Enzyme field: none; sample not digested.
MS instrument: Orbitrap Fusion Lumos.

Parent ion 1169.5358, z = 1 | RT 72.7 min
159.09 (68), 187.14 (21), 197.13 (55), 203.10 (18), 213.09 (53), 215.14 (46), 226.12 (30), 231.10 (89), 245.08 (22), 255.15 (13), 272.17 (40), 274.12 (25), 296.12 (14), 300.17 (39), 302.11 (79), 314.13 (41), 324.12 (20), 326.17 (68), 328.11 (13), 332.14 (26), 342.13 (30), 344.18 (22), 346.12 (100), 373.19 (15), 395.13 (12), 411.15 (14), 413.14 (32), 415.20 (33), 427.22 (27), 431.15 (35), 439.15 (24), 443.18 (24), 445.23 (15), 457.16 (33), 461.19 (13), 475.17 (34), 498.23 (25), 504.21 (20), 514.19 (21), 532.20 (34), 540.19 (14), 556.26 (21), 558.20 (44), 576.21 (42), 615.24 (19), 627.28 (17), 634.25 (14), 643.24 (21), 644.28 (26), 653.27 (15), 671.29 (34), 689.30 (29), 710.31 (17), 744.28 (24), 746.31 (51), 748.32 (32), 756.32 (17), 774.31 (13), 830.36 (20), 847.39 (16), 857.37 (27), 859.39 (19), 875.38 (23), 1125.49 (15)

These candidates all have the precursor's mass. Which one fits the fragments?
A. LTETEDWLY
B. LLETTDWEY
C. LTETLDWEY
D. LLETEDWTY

A, that is, LTETEDWLY. b and y ions matched: 5 for A, 0 for B, 3 for C and 0 for D.

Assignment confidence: almost certain
Matched peaks: W immonium at 159.09 | a2 at 187.14 | b2 at 215.14 | b3 at 344.18 | b4-18 at 427.22 | b4 at 445.23 | b5-18 at 556.26 | b6-18 at 671.29 | b6 at 689.30 | a7 at 847.39 | b7-18 at 857.37 | b7 at 875.38